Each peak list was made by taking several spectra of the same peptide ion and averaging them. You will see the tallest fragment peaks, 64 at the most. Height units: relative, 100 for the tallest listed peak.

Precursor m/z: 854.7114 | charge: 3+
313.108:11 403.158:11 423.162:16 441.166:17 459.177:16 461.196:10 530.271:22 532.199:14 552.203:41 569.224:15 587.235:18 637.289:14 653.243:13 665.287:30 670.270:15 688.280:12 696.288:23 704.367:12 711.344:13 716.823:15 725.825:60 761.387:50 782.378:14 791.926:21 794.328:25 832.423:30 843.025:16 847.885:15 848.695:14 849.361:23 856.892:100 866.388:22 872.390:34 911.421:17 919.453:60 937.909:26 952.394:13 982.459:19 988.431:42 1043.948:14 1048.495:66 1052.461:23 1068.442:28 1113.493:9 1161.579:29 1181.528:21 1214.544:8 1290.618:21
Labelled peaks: 313.11 = b3-H2O, 403.16 = MAEA internal, 441.17 = b4-H2O, 459.18 = b4, 569.22 = b5-H2O, 587.24 = b5, 670.27 = b6-H2O, 688.28 = b6, 711.34 = y6, 782.38 = y7, 848.70 = p-H2O+++, 872.39 = y16++, 911.42 = y8, 937.91 = y17++, 982.46 = y9, 988.43 = y18++, 1043.95 = y19-NH3++, 1052.46 = y19++, 1113.49 = y10, 1214.54 = y11
Rank 1: ESNQQTMSDLDVTMAEANTSHPR
Assignment confidence: good, 90%
Theoretical neutral mass: 2561.1122 Da; Backbone bonds with an ion: 10 of 22

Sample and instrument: The sample was obtained from Zea mays. How were the ions fragmented? By CID.